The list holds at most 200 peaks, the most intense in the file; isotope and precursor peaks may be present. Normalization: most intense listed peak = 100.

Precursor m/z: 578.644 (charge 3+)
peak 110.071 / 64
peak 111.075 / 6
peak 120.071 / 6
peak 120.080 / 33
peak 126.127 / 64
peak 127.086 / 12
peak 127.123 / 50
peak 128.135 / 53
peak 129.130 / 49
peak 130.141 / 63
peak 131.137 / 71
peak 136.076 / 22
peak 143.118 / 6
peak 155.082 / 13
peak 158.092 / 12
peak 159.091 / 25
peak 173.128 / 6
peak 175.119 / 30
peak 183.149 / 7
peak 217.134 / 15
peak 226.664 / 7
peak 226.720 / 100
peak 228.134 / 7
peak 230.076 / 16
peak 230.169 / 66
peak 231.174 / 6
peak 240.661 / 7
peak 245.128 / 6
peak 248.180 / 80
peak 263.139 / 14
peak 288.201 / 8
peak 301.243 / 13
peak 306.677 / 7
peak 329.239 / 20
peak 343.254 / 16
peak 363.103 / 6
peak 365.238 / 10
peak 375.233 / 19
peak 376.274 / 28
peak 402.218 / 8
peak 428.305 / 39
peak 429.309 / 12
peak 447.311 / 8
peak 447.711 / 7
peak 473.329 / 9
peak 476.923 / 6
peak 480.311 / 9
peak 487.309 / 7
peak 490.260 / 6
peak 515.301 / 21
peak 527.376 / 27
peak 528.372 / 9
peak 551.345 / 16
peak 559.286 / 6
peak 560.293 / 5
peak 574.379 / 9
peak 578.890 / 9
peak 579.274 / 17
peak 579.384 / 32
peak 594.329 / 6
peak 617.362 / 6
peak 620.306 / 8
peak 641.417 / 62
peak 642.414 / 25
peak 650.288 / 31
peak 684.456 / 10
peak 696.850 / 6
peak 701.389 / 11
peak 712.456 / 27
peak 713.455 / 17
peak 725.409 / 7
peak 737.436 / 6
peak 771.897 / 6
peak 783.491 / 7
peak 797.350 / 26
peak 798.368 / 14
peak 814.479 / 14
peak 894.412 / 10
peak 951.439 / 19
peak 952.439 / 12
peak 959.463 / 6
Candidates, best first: {"[TMT6plex]-VVVNAAGPFC[Carbamidomethyl]DSIR": 0.99}
Mods: a TMT 6/10/11-plex tag on the N-terminus and carbamidomethylation on C10
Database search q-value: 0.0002
Protein's organism: Arabidopsis thaliana
Measured neutral mass: 1732.910 Da
Fragment assignments: y1 (175.119), y2 (288.201), y3 (375.233), y4 (490.260), y5 (650.288), y6 (797.350), y7 (894.412), y7++ (447.711), y8 (951.439), b1 (329.239), b2 (428.305), b3 (527.376), b4 (641.417), b5 (712.456), b6 (783.491), y1-NH3 (158.092), a1 (301.243), a5 (684.456), immonium F (120.080), intact tag (230.169), reporter ion (126.127), reporter ion (127.123), reporter ion (128.135), reporter ion (129.130), reporter ion (130.141), reporter ion (131.137), intact tag 13C (231.174), b2 13C (429.309), b3 13C (528.372), b4 13C (642.414), b5 13C (713.455), y8 13C (952.439)

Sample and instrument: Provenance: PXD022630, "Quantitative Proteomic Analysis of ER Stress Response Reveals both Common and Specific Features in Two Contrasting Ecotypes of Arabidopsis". Organism(s): Arabidopsis thaliana. Conditions of this sample: material: whole seedlings. Proteins were cut into peptides with trypsin. Measured on Q Exactive (HCD).